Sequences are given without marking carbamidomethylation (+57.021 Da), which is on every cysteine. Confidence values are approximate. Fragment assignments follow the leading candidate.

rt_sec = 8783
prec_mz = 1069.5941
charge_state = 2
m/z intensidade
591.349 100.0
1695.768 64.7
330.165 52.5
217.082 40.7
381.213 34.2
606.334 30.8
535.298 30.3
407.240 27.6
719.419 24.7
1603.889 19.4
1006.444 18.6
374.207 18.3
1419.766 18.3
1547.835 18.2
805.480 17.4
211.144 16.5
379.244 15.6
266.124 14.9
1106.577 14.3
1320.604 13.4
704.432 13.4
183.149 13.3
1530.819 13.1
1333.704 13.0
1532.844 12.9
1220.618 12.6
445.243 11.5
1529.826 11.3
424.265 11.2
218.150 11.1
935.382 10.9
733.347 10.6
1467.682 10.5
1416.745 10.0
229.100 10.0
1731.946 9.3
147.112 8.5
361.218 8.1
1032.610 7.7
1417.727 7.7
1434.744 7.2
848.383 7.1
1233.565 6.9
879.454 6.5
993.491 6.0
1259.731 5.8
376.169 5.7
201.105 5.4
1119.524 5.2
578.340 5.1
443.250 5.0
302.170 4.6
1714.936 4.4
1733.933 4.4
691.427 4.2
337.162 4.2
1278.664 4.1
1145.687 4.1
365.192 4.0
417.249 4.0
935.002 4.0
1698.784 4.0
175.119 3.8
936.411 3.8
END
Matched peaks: 147.112 [y1], 183.149 [LP-CO internal], 211.144 [LP internal], 218.150 [y2], 266.124 [HQ internal], 337.162 [HQA internal], 365.192 [VHQ internal], 374.207 [PIY internal], 379.244 [a4], 381.213 [y3], 407.240 [b4], 445.243 [PIYA internal], 535.298 [b5], 578.340 [a6], 591.349 [y5], 606.334 [b6], 691.427 [a7], 704.432 [y6], 719.419 [b7], 805.480 [y7], 879.454 [b8], 935.002 [y16 2+], 993.491 [b9], 1032.610 [y9], 1106.577 [b10], 1145.687 [y10], 1220.618 [b11], 1259.731 [y11], 1333.704 [b12], 1416.745 [b13-H2O], 1417.727 [b13-NH3], 1419.766 [y12], 1434.744 [b13], 1529.826 [b14-H2O], 1530.819 [b14-NH3], 1532.844 [y13], 1547.835 [b14], 1603.889 [y14], 1731.946 [y15]
Candidate: GLVHQAICNLNITLPIYAK
Est. probability: 99%
Other candidates: none in contention
Modifications: only the fixed ones | Chemical formula: C97H160N26O26S | Matched intensity: 65% | Bonds covered: 15 of 18 | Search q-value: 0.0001 | Protein match: Ankyrin-2 (Ank2, Q8C8R3) | Organism: Mus musculus

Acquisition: Sample source (organism): Mus musculus. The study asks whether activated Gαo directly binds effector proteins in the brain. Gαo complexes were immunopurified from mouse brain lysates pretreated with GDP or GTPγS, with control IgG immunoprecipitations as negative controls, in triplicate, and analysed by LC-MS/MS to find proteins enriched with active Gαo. Whole brain lysate pretreated with GDP or GTPγS; anti-Gαo or control IgG crosslinked-bead IP; short SDS-PAGE gel plug, in-gel trypsin digestion; nanoACQUITY UPLC C18, Q Exactive Plus DDA HCD. The sample: material: whole brain lysate immunoprecipitate; treatment: control IgG IP; extract: gel plug in-gel tryptic digest. Digestion enzyme: trypsin. Mass spectrometer Q Exactive Plus, fragmentation HCD.